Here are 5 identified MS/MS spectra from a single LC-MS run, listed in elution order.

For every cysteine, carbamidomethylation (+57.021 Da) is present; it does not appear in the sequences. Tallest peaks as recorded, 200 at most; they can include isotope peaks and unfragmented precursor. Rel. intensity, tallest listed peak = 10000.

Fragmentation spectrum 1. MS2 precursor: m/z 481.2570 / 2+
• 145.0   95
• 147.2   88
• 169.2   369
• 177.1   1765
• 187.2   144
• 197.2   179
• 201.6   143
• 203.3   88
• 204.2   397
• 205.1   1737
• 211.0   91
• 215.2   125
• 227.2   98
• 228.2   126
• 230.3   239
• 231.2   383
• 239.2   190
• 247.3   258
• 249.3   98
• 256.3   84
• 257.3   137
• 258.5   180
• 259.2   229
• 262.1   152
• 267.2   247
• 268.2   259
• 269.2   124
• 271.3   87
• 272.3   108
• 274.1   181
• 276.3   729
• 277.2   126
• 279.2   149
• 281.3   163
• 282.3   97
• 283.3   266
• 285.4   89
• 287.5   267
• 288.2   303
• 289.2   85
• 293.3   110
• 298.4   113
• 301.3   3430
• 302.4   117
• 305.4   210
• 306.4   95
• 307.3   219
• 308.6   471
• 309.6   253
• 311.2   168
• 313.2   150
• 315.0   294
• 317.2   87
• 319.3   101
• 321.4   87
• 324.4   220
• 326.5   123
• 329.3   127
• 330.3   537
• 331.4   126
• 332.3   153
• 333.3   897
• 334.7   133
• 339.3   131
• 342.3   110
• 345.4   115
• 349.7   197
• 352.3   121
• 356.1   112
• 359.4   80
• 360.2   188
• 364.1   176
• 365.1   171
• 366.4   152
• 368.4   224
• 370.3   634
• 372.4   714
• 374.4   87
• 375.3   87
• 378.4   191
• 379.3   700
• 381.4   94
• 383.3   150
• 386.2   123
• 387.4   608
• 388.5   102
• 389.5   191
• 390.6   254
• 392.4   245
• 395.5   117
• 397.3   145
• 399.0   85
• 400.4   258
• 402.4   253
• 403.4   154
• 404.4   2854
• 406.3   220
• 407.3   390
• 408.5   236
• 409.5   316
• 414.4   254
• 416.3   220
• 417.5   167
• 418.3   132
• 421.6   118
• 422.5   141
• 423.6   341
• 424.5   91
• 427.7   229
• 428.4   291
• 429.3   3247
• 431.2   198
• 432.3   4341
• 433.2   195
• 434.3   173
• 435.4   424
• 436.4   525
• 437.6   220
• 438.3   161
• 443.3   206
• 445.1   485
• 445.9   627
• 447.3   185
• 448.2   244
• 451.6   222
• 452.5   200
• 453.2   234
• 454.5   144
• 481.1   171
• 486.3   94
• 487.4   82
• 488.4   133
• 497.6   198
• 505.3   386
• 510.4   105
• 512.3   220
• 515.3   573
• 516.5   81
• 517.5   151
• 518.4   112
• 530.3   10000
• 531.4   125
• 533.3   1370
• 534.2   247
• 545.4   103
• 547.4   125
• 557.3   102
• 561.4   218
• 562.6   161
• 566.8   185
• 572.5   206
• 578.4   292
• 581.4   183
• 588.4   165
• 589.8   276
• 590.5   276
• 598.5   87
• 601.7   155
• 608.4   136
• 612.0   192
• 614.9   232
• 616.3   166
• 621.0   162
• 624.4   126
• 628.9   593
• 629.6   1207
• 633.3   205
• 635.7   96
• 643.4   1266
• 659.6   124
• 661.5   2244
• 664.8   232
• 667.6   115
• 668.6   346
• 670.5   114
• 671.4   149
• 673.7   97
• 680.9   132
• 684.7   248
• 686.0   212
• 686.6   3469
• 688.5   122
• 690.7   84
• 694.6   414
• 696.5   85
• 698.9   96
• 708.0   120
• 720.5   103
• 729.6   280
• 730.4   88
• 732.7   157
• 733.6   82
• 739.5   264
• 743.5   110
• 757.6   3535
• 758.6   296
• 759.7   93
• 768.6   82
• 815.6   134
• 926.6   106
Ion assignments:
mz,ion
204.2,y2 +GK
301.3,y3 +P
372.4,y4 +A
429.3,y5 +G
530.3,y6 +T
629.6,y7 +V
686.6,y8 +G
757.6,y9 +A
205.1,b2 +GF
276.3,b3 +A
333.3,b4 +G
432.3,b5 +V
533.3,b6 +T
590.5,b7 +G
661.5,b8 +A
283.3,y3-18
739.5,y9-18
414.4,b5-18
515.3,b6-18
643.4,b8-18
177.1,a2
404.4,a5
433.2,b5 iso1
516.5,b6-18 iso1
531.4,y6 iso1
534.2,b6 iso1
Potential peptides:
#1 GFAGVTGAPGK, probability 99%
Measured neutral mass: 960.499 Da
Order not shown by the fragments: G1-F2, G10-K11

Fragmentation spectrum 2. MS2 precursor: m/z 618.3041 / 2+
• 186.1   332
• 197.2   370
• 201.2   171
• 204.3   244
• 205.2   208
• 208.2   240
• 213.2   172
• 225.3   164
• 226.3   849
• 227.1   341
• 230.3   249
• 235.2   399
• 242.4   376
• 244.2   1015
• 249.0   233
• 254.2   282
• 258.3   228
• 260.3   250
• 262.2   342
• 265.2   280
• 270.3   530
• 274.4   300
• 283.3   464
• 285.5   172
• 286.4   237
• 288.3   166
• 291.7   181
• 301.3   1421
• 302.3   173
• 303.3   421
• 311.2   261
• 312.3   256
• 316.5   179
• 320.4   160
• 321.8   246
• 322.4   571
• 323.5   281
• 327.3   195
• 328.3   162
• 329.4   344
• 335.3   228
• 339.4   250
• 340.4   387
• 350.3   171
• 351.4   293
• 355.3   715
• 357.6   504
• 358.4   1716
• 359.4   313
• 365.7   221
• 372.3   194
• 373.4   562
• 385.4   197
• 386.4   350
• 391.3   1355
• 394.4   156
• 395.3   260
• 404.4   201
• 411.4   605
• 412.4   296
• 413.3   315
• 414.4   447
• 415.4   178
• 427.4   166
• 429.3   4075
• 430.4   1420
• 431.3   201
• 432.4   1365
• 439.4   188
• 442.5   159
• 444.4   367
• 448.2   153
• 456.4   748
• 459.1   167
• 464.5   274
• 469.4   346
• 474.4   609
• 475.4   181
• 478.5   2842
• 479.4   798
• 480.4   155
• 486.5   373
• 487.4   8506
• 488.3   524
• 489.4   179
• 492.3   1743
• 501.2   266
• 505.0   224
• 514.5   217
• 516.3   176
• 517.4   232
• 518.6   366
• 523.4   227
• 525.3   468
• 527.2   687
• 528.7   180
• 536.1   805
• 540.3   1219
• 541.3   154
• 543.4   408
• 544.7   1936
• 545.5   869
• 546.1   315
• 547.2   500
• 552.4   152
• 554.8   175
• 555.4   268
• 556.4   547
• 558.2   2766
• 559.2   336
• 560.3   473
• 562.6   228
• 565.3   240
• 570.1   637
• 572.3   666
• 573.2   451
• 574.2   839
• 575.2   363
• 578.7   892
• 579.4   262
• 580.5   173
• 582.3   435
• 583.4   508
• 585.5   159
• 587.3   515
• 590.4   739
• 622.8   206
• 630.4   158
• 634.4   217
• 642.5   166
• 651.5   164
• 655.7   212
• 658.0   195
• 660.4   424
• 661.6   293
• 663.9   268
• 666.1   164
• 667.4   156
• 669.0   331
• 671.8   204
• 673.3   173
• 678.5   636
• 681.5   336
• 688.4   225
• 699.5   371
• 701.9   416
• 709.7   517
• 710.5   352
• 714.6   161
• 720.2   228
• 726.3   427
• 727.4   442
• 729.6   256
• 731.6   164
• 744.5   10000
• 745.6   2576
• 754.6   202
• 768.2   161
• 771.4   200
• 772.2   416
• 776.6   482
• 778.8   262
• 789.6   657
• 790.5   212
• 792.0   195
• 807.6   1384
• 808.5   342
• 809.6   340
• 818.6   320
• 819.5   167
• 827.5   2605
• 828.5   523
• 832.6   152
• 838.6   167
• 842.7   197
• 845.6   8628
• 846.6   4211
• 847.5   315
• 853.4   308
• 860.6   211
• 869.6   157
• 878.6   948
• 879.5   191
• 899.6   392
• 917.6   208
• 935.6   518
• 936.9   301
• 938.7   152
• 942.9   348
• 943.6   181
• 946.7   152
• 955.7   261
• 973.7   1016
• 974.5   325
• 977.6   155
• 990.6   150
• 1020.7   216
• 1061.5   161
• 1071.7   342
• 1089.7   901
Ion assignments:
mz,ion
204.3,y2 +GK
301.3,y3 +P
358.4,y4 +G
429.3,y5 +A
744.5,y7 +WE
845.6,y8 +T
973.7,y9 +K
487.4,y9^2
391.3,b3 +FDK
492.3,b4 +T
678.5,b5 +W
807.6,b6 +E
878.6,b7 +A
935.6,b8 +G
1089.7,b10 +PG
283.3,y3-18
540.3,y6-18
827.5,y8-18
478.5,y9-18^2
474.4,b4-18
660.4,b5-18
860.6,b7-18
917.6,b8-18
235.2,a2
359.4,y4 iso1
430.4,y5 iso1
541.3,y6-18 iso1
745.6,y7 iso1
808.5,b6 iso1
846.6,y8 iso1
879.5,b7 iso1
Potential peptides:
#1 FDKTWEAGPGK, probability 99%
Species: Drosophila melanogaster
Measured neutral mass: 1234.594 Da
Order not shown by the fragments: F1-D2

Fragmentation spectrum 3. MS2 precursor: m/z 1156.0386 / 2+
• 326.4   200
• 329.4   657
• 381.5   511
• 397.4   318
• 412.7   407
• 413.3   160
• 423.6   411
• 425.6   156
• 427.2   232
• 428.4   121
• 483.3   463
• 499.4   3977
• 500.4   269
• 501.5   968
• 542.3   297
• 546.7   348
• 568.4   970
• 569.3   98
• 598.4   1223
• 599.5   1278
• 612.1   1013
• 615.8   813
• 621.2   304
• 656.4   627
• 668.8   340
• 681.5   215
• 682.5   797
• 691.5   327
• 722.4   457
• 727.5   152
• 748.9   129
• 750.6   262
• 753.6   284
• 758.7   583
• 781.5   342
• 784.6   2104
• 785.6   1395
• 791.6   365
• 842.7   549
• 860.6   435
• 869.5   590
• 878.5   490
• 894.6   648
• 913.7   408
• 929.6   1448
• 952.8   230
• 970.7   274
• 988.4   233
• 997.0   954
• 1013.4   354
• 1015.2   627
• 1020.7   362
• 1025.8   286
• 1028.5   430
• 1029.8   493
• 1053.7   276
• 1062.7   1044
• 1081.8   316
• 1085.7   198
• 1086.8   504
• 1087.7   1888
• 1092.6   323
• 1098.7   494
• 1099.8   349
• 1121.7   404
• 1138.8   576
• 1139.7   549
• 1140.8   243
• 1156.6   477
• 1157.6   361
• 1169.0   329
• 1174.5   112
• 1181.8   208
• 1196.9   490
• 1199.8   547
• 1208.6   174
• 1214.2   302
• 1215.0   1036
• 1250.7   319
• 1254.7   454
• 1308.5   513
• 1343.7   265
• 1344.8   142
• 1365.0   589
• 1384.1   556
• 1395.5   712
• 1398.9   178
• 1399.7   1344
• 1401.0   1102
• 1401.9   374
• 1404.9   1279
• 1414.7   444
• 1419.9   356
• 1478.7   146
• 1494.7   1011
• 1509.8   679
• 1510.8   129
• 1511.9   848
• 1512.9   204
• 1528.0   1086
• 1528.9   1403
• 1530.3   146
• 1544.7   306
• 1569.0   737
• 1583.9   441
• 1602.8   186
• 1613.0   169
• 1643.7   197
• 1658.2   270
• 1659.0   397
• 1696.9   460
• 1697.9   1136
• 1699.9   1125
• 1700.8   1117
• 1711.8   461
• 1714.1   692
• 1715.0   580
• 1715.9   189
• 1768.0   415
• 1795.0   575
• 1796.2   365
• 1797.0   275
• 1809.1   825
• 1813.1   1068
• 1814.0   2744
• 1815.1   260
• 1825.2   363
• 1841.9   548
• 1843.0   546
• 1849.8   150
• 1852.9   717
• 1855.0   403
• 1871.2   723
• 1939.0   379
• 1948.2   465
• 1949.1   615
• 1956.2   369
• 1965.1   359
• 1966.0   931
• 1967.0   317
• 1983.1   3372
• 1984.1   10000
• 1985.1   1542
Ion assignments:
mz,ion
329.4,y3 +PGR
499.4,y5 +GI
913.7,y9
1028.5,y10 +D
1399.7,y14
1098.7,b11
1813.1,b18
1983.1,b20 +GI
894.6,b9-18
1795.0,b18-18
1852.9,b19-17
1965.1,b20-18
1966.0,b20-17
598.4,b6 or y6
784.6,y8 or b8
1528.0,y15 or b15
500.4,y5 iso1
1099.8,b11 iso1
1967.0,b20-17 iso1
Potential peptides:
#1 GLIGEQGEQGEQGDEGEVGIPGR, probability 99%
Species: Drosophila melanogaster
Measured neutral mass: 2310.063 Da
Order not shown by the fragments: G1-Q9, G10-E11, Q12-G13, E15-V18, G19-I20, P21-R23

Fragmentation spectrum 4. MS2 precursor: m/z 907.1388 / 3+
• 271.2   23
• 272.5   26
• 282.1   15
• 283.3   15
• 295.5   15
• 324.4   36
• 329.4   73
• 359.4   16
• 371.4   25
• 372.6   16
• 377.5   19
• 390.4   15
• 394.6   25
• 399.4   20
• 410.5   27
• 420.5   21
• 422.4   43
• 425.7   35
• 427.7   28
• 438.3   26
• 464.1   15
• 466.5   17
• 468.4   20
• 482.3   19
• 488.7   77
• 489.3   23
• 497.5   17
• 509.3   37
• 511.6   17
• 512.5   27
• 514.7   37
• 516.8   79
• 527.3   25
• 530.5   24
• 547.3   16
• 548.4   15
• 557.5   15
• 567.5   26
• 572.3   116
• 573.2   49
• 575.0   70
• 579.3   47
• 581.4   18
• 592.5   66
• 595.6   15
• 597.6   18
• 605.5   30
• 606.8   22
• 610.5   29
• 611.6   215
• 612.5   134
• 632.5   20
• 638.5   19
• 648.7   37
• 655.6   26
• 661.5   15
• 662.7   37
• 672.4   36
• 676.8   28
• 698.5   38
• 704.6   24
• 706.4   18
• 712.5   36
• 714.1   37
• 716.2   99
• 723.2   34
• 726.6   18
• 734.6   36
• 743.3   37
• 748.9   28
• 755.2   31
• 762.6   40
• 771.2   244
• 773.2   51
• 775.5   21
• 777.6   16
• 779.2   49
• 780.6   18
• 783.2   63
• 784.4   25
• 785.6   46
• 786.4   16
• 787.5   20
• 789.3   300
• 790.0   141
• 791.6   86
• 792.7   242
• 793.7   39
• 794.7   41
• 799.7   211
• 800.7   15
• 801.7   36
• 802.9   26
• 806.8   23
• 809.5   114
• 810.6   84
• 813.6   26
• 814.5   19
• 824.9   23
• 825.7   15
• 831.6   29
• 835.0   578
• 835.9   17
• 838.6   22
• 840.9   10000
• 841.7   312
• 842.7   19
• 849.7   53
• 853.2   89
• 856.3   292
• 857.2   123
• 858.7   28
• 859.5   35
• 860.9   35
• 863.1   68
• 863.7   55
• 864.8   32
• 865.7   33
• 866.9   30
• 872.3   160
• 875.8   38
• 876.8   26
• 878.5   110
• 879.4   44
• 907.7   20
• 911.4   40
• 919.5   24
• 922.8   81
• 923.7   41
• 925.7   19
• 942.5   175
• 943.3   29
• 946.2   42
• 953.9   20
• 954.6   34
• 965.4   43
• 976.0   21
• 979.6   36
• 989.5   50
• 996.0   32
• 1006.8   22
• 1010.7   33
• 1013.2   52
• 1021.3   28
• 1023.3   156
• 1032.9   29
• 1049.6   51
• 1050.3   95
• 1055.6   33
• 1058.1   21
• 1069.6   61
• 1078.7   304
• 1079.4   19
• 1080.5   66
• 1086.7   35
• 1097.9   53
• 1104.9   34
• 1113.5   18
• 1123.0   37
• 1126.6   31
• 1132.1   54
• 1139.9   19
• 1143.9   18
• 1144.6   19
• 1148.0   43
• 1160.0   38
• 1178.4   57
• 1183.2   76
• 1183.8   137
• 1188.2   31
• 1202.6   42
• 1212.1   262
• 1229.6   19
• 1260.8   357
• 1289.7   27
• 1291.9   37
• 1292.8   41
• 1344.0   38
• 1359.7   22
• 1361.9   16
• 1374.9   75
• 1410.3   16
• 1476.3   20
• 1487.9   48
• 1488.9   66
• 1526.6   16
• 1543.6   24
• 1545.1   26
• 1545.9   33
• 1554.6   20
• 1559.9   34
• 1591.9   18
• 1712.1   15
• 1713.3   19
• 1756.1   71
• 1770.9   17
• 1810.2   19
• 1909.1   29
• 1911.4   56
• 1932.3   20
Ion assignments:
mz,ion
611.6,y6
771.2,y16^2
799.7,y17^2 +G
856.3,y18^2 +I
789.3,y25^3
1212.1,y26^2 +G
840.9,y27^3 +P
Potential peptides:
#1 SLPGPIGSQGDIGPPGEQGPPGLPGKPGR, probability 90%
Measured neutral mass: 2718.395 Da
Order not shown by the fragments: S1-L2, P5-D11, P14-L23, P24-R29

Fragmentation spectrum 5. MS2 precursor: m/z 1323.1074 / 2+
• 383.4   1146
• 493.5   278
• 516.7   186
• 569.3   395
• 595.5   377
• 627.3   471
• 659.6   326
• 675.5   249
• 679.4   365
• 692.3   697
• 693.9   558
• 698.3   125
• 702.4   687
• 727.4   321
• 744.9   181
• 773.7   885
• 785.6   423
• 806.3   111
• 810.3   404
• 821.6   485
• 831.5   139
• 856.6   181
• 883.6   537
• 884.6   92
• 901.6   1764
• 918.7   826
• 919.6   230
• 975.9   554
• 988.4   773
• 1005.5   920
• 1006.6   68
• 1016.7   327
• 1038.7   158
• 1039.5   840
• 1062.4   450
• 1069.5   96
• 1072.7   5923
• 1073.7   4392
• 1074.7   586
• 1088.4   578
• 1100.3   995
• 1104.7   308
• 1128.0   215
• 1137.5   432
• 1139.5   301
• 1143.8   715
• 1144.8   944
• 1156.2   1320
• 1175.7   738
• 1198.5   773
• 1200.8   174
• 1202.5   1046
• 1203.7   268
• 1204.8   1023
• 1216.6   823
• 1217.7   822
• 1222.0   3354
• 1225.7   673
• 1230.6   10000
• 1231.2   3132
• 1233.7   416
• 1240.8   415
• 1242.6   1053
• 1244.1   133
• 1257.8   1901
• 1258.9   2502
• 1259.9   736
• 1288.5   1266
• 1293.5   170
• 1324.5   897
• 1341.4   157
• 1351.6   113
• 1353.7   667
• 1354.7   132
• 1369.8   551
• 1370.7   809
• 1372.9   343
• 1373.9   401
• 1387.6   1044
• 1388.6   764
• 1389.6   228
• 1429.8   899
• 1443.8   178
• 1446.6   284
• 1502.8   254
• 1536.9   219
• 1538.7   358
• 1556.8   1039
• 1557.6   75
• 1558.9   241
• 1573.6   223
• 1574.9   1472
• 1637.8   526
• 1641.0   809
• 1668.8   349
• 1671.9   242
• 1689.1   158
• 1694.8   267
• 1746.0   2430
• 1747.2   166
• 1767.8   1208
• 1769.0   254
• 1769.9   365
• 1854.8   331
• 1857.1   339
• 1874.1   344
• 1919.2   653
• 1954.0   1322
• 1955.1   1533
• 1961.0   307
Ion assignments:
mz,ion
692.3,y6
918.7,y8 +LI
1072.7,y10 +PG
1143.8,y11 +A
1200.8,y12 +G
1257.8,y13 +G
1372.9,y14 +D
1429.8,y15 +G
1558.9,y16 +E
1039.5,y21^2
1230.6,y25^2
569.3,b6
773.7,b8 +GF
901.6,b9 +Q
1216.6,b12 +GEE
1502.8,b16
1573.6,b17 +A
1954.0,b21
675.5,y6-17
1240.8,y13-17
883.6,b9-18
1370.7,b14-18
1556.8,b17-17
919.6,y8 iso1
1073.7,y10 iso1
1955.1,b21 iso1
Potential peptides:
#1 GEPGLDGFQGEEGDGGAPGLIGFQGQR, probability 99%
Species: Drosophila melanogaster
Measured neutral mass: 2644.200 Da
Order not shown by the fragments: G1-E2, P3-D6, G7-F8, G10-E11, P18-G19, G22-R27

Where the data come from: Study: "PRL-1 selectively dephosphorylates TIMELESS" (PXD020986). Sample source (organism): Drosophila melanogaster. Recorded for this sample: strain: S2; material: cells, immunoprecipitated gel band. Enzymatic digestion was performed using trypsin. Which instrument and fragmentation? LTQ Orbitrap Elite and CID. Fragments were measured at unit resolution, so match them within 0.5 m/z.